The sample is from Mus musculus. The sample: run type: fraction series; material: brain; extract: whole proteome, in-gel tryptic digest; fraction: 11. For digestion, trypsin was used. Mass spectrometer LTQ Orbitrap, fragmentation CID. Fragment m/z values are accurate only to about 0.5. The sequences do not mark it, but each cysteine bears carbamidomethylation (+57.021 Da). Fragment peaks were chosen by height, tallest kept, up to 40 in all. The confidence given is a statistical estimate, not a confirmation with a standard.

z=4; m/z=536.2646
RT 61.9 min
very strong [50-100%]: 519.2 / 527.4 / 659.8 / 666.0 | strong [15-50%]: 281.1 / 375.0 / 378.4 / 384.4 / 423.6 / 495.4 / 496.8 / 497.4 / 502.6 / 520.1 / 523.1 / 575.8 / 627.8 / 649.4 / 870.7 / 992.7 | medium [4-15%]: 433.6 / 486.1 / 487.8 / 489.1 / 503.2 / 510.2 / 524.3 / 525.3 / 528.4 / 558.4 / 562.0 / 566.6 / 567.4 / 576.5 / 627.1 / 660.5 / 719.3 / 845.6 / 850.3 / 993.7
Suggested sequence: FN[Deamidated]GGGHIN[Deamidated]HTIFWTNLSPK
Confidence: 85%
Mods: deamidation on N2 and deamidation on N8
Mass error: -1.7 ppm
Matched intensity: 47%
From protein: Superoxide dismutase [Mn], mitochondrial (Sod2, P09671)
Residues: 90-108
Protein's organism: Mus musculus
Measured neutral mass: 2141.029 Da
Order not shown by the fragments: N2-T10, L16-K19
Ions assigned: 423.6 is y7(2+), 433.6 is b12(3+), 495.4 is b13(3+), 519.2 is b10(2+), 558.4 is y5, 575.8 is b11(2+), 649.4 is b12(2+), 659.8 is y6 or y18-H2O(3+), 666.0 is y18(3+), 845.6 is y7, 850.3 is b15(2+), 992.7 is y8, 993.7 is y8 13C